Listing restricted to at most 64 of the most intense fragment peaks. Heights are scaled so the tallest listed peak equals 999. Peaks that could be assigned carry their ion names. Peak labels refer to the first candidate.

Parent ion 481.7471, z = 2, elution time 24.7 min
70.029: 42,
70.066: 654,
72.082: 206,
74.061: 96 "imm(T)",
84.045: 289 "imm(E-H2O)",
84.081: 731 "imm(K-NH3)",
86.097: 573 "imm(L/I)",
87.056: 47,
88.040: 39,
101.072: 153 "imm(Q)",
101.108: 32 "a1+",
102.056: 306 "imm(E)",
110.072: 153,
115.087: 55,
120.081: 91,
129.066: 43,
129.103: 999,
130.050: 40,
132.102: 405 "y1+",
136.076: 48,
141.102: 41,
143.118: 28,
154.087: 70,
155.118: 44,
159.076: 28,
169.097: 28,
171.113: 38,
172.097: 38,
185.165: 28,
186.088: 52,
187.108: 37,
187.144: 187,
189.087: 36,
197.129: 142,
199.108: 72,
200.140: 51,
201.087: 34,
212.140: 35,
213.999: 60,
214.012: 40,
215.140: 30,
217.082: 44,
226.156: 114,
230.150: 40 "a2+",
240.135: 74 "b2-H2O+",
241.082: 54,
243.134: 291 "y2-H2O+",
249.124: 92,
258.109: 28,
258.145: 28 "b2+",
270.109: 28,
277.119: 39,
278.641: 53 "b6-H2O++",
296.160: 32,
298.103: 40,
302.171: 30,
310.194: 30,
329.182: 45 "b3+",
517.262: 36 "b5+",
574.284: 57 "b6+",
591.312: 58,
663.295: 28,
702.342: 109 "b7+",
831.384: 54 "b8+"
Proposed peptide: KEASTGQEL [secure, 98%]
Mods: none
Calculated monoisotopic mass: 961.4716 Da
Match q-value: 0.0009
Species: Homo sapiens
Observed mass: 961.480 Da
Residues whose order the peaks leave open: K1-E2, S4-T5

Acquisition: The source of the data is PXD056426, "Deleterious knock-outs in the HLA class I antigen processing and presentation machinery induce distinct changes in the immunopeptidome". Derived from Homo sapiens. Experimental condition: strain: HAP1; material: cultured cells; extract: HLA class I immunopeptides (W6/32 immunoprecipitation). Was there a digestion step? No, the peptides were measured without protease treatment. Fragmentation by HCD; spectra measured on Q Exactive HF.